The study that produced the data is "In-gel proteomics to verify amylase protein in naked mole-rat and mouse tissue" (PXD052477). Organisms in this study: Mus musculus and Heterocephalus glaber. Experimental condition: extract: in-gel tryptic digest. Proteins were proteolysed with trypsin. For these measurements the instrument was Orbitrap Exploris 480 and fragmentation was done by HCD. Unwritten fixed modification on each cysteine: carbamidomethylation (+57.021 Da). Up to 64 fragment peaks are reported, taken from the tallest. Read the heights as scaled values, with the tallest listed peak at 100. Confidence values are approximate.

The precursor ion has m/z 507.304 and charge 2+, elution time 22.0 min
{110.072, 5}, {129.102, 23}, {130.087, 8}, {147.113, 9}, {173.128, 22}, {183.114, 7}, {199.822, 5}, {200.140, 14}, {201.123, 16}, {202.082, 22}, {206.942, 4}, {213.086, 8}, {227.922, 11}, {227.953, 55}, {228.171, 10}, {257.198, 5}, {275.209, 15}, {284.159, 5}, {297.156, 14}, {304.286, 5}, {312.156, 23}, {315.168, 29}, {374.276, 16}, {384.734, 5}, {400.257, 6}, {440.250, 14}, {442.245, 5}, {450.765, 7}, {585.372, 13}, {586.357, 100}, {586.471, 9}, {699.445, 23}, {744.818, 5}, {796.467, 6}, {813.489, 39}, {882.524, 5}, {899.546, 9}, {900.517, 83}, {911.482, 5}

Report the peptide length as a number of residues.
A total of 9 residues.

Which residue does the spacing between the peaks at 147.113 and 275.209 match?
That is a gap of 128.096, so it matches lysine (K) (residue mass 128.095).

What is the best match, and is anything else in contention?
ISNLPN[Deamidated]VKK (confidence 0.98)

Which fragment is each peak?
y5 586.36, y8 900.52, y7 813.49, b3 315.17, y6 699.45, y1-H2O 129.10, internal PN[Deamidated]V 312.16, a2 173.13, internal SN 202.08, b2 201.12, y3 374.28, y2 275.21, internal PN[Deamidated]VK 440.25, b3-H2O 297.16, internal VK 228.17, y1 147.11, y1-NH3 130.09, internal PN[Deamidated] 213.09, b2-H2O 183.11, y8++ 450.77, y7-NH3 796.47, y2-H2O 257.20, y8-NH3++ 442.25

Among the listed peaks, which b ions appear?
b2 and b3.